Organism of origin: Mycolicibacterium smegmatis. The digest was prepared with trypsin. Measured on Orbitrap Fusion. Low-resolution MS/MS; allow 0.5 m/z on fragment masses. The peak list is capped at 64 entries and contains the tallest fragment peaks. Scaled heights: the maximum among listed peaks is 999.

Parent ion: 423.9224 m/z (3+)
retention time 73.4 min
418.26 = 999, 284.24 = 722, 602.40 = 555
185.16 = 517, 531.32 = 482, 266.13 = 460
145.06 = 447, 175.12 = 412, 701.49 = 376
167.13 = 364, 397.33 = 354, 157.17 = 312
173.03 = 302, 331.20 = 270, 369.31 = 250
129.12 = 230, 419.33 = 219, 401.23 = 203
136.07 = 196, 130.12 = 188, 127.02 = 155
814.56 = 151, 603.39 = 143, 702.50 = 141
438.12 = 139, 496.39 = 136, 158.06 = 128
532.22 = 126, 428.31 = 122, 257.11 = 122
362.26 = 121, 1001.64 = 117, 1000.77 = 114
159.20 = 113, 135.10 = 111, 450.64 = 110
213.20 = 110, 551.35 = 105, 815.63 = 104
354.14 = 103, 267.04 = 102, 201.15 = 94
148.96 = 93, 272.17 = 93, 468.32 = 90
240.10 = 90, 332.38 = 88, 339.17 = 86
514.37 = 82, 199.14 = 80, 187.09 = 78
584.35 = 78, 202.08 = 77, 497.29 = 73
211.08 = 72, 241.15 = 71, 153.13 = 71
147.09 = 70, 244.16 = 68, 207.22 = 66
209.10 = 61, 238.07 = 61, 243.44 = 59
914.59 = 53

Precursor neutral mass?
Result 1268.745 Da; calc: (m/z − 1.00728) × 3.

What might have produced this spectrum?
ATPSVIVALSGVR
Confidence: near certain

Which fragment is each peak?
y1 175.12
y3 331.20
y4 418.26
y5 531.32
y5(2+) 266.13
y6 602.40
y7 701.49
y8 814.56
y10 1000.77
b2 173.03
y1-H2O 157.17
y4-NH3 401.23
y6-H2O 584.35
b4-H2O 339.17
b6-H2O 551.35
a2 145.06
a5 428.31
y4 M+1 419.33
y5 M+1 532.22
y6 M+1 603.39
y7 M+1 702.50

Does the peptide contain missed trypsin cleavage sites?
None were missed.